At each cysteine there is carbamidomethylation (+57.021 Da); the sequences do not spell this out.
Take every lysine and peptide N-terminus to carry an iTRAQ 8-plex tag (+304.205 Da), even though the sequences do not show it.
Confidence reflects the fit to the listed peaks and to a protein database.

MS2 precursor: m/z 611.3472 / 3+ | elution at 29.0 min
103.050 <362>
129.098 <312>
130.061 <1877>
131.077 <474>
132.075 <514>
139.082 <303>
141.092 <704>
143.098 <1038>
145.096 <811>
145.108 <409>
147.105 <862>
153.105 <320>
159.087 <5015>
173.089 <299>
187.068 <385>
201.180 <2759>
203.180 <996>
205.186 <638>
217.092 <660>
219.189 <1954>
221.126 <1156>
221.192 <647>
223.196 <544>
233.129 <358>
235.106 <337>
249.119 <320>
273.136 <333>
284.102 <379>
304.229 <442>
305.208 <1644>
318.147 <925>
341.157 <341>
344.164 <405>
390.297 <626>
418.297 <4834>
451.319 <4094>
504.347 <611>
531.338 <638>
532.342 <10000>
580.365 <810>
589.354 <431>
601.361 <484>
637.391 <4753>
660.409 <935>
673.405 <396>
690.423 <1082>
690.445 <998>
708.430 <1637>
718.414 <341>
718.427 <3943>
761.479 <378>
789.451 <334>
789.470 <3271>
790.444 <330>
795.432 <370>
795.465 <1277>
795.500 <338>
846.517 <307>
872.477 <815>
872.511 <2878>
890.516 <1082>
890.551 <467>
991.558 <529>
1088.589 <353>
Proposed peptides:
1) LNWATFSAGEK, confident, 99%
Mods: only the fixed ones | Formula: C70[13C]14H130N20[15N]2O23 | Calculated monoisotopic mass: 1831.0090 Da | Explained intensity: 41% | Bond coverage: 10 of 10 | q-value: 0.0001 | Observed mass: 1831.020 Da | Residues whose order the peaks leave open: none
What each peak is:
| m/z | ion |
|---|---|
| 451.32 | y1 |
| 580.37 | y2 |
| 637.39 | y3 |
| 708.43 | y4 |
| 795.47 | y5 |
| 418.30 | b1 |
| 532.34 | b2 |
| 718.41 | b3 |
| 789.45 | b4 |
| 890.52 | b5 |
| 872.48 | b5-H2O |
| 390.30 | a1 |
| 504.35 | a2 |
| 690.42 | a3 |

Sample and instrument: Taxonomy: Arachis hypogaea. Experimental condition: run type: fraction series; material: shell; extract: high-pH reversed-phase peptide fraction; itraq channels: mixed treatment conditions. Digested with trypsin. Note that the instrument was TripleTOF 5600.